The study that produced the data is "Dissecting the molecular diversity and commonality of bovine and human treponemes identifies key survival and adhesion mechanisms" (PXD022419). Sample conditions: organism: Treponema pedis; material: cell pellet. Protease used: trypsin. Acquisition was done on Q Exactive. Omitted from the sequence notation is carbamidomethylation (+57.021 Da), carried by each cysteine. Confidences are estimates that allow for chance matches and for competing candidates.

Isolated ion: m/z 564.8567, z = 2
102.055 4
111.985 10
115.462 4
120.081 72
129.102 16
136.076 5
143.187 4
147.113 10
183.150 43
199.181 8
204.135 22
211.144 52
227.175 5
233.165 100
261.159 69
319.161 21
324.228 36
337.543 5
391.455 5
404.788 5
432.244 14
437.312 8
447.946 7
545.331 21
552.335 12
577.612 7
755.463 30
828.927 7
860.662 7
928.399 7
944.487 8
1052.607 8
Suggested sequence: IFIPIIIDGK
Probability correct: 99%
Theoretical neutral mass: 1127.6954 Da
Precursor error: +3.0 ppm
Matched intensity: 85%
Cleavages seen: 7 of 9
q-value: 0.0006
Protein: PDZ domain-containing protein (TPE_1006, S5ZLP3)
Residues: 170-179
Precursor neutral mass: 1127.699 Da
Labelled peaks: 233.165 is a2+, 120.081 is immonium F, 261.159 is b2+, 211.144 is int. IP, 183.150 is int. IP-CO, 324.228 is int. IPI, 755.463 is y7+, 204.135 is y2+, 319.161 is y3+, 545.331 is y5+, 129.102 is y1-H2O+, 432.244 is y4+, 552.335 is int. PIIID, 147.113 is y1+, 199.181 is int. II-CO, 437.312 is int. IPII, 227.175 is int. II